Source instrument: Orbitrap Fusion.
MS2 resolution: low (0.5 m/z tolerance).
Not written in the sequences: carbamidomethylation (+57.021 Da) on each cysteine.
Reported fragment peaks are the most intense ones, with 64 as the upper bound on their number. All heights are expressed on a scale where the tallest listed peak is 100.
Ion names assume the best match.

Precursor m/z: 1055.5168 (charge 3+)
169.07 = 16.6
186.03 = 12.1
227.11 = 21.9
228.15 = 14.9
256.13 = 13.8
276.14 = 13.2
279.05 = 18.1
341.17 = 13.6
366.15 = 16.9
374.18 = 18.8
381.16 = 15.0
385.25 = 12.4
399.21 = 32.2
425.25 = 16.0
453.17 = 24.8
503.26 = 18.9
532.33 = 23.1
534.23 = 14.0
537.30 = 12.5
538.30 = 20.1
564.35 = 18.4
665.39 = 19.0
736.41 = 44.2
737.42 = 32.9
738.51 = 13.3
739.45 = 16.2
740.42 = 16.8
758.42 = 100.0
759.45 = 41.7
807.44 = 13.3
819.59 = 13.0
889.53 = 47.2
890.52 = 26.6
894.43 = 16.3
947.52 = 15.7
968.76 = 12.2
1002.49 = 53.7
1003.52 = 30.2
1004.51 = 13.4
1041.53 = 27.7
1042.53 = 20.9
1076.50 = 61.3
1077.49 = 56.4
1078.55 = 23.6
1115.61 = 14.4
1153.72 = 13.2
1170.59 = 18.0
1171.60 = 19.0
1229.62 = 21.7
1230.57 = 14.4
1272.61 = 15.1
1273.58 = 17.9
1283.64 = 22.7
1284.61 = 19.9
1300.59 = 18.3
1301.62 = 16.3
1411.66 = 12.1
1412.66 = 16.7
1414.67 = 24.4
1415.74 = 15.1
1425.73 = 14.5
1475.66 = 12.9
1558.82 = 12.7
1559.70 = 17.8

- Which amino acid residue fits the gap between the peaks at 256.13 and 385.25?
  The gap equals 129.12 and corresponds to glutamate (E), which has a residue mass of 129.04.

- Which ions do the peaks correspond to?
  256.13 y2+; 385.25 y3+; 532.33 y4+; 758.42 y6+; 889.53 y7+; 1002.49 y8+; 1115.61 y9+; 1229.62 y10+; 1300.59 y11+; 1414.67 y12+; 564.35 b5+; 736.41 b7+; 947.52 b9+; 1076.50 b10+; 819.59 b15++; 968.76 b18++; 740.42 y6-H2O+; 1283.64 y11-NH3+; 894.43 y15-H2O++; 1272.61 b12+ or y22++; 759.45 y6+ iso1; 890.52 y7+ iso1; 1003.52 y8+ iso1; 1230.57 y10+ iso1; 1284.61 y11-NH3+ iso1; 1301.62 y11+ iso1; 1415.74 y12+ iso1

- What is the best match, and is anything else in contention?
  VVLHDGDPNEPVSDYINANIIMPEFETK(+8) (prob. 0.99)

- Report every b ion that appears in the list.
  b5, b7, b9, b10, b15 and b18.

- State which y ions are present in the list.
  y2, y3, y4, y6, y7, y8, y9, y10, y11 and y12.